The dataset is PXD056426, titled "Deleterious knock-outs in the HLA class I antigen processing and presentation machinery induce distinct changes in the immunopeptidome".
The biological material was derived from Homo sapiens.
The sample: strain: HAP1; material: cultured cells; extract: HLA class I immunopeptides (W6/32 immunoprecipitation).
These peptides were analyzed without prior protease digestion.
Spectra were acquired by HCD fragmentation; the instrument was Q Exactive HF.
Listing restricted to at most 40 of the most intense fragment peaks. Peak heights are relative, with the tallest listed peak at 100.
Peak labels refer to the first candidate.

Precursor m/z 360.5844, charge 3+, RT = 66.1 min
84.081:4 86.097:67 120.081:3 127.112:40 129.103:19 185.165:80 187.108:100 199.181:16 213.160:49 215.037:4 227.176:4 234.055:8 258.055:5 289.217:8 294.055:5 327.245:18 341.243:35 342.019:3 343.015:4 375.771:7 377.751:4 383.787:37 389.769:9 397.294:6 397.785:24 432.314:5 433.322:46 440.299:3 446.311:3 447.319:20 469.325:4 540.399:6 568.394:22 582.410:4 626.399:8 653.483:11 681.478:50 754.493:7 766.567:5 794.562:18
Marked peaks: 187.108 [y(2) +PA]; 626.399 [y(6)]; 754.493 [y(7) +K]; 377.751 [y(7)(2+)]; 213.160 [b(2) +VL]; 681.478 [b(6)]; 341.243 [b(6)(2+)]; 794.562 [b(7) +L]; 397.785 [b(7)(2+)]; 447.319 [b(8)(2+) +V]; 185.165 [a(2)]; 653.483 [a(6)]; 766.567 [a(7)]; 199.181 [int LL-CO]; 227.176 [int LL]; 440.299 [int ARLV]; 469.325 [int LKAR]; 84.081 [Imm-K-NH3]; 86.097 [Imm-L/I]
ID: VLLKARLVPA
Certainty: high, 99%
Other possibilities: none
Elemental formula: C51H94N14O11; Calculated monoisotopic mass: 1078.7226 Da; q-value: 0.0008; Protein match: Protein FAM171B (FAM171B, Q6P995); Location: 19-28; Observed mass: 1078.731 Da; Residues whose order the peaks leave open: V1-L2, A5-R6, P9-A10